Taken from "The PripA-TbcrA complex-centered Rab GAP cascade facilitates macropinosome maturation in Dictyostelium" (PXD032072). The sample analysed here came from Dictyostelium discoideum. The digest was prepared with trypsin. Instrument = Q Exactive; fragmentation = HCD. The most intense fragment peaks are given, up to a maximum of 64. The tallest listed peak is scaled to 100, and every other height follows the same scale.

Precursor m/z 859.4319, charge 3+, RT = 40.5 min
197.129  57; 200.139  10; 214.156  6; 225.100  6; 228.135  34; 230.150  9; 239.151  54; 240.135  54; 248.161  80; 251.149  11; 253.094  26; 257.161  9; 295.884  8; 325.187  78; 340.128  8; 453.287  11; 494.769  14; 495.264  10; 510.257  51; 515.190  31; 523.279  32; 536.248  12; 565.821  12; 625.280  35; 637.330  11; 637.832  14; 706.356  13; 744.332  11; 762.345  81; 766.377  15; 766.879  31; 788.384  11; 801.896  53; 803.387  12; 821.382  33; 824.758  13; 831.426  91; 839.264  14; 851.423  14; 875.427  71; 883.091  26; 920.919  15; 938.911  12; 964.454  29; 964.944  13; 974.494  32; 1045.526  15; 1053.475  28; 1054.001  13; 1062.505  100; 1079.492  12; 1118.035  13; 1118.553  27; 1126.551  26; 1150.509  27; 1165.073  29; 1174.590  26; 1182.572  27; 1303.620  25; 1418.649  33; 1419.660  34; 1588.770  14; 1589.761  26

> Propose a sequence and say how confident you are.
PVQKPVSHDGIDEEAVLHDFDTK (99%)

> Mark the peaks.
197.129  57 b2; 200.139  10 VQ-CO internal; 214.156  6 ?; 225.100  6 SH internal; 228.135  34 VQ internal; 230.150  9 y2-H2O; 239.151  54 ?; 240.135  54 ?; 248.161  80 y2; 251.149  11 LH internal; 253.094  26 HD internal; 257.161  9 QK internal; 295.884  8 ?; 325.187  78 b3; 340.128  8 SHD internal; 453.287  11 b4; 494.769  14 b9 2+; 495.264  10 ?; 510.257  51 y4; 515.190  31 HDFD internal; 523.279  32 b10 2+; 536.248  12 PVSHD internal; 565.821  12 ?; 625.280  35 y5; 637.330  11 b12 2+; 637.832  14 b12 2+ 13C; 706.356  13 ?; 744.332  11 y6-H2O; 762.345  81 y6; 766.377  15 b14 2+; 766.879  31 ?; 788.384  11 ?; 801.896  53 b15 2+; 803.387  12 ?; 821.382  33 ?; 824.758  13 ?; 831.426  91 ?; 839.264  14 ?; 851.423  14 b16 2+; 875.427  71 y7; 883.091  26 ?; 920.919  15 y16 2+; 938.911  12 ?; 964.454  29 y17 2+; 964.944  13 ?; 974.494  32 y8; 1045.526  15 b10; 1053.475  28 ?; 1054.001  13 y19-NH3 2+; 1062.505  100 y19 2+; 1079.492  12 ?; 1118.035  13 y20-NH3 2+; 1118.553  27 ?; 1126.551  26 y20 2+; 1150.509  27 ?; 1165.073  29 b21 2+; 1174.590  26 y10; 1182.572  27 ?; 1303.620  25 y11; 1418.649  33 y12; 1419.660  34 y12 13C; 1588.770  14 y14; 1589.761  26 y14 13C

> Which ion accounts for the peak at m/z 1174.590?
That peak, m/z 1174.590, is y10: the last 10 residues (EAVLHDFDTK), charge 1+.